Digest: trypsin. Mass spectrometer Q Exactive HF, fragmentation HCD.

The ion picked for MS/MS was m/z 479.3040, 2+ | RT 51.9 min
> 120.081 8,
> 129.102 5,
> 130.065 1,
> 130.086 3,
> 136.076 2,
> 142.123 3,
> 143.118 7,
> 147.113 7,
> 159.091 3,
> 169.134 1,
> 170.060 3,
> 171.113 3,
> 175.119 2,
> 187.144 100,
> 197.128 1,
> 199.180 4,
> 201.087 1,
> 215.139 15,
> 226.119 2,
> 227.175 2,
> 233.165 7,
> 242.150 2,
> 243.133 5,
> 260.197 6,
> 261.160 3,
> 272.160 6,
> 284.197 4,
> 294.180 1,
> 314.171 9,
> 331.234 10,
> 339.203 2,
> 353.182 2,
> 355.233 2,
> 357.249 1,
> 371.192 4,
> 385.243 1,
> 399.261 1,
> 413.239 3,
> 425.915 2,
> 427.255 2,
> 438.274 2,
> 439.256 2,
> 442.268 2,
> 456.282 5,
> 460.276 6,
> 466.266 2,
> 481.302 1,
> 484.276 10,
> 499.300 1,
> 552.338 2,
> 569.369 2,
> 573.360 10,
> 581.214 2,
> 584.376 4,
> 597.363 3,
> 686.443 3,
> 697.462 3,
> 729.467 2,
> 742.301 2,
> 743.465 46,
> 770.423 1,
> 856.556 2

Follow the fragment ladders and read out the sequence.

The neutral mass calculated from the precursor m/z 479.3040 and charge 2+ is 956.593 Da.

Reading from the C-terminal end, the y series starts at water plus a proton (19.018):
y1 147.113: +128.095 = K
y2 260.197: +113.084 = L/I
y3 331.234: +71.037 = A
y4 460.276: +129.042 = E
y5 573.360: +113.084 = L/I
y6 686.443: +113.083 = L/I
y7 743.465: +57.022 = G
y8 856.556: +113.091 = L/I
Mass difference, last y ion to MH+: 101.04 = T

b series, read from the N-terminus, starting from a proton (1.007):
b2 215.139: +214.132 = tentatively L/I + T, order unknown
b3 272.160: +57.021 = G
b4 385.243: +113.083 = L/I

The matched peptide reads TLGILEALK and has a calculated mass of 956.591 Da. Telling L from I takes more than these masses.

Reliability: secure, 99%
What each peak is:
y1-H2O: 129.102
y1-NH3: 130.086
internal LG-CO: 143.118
y1: 147.113
internal LG: 171.113
a2: 187.144
b2-H2O: 197.128
internal IL-CO: 199.180
internal EA: 201.087
b2: 215.139
internal IL: 227.175
internal LE: 243.133
y2: 260.197
b3: 272.160
internal LGI: 284.197
internal LEA: 314.171
y3: 331.234
a4: 357.249
b4: 385.243
internal GILE: 413.239
internal ILEA: 427.255
y4-H2O: 442.268
y4: 460.276
y5: 573.360
y6: 686.443
y7: 743.465
y8: 856.556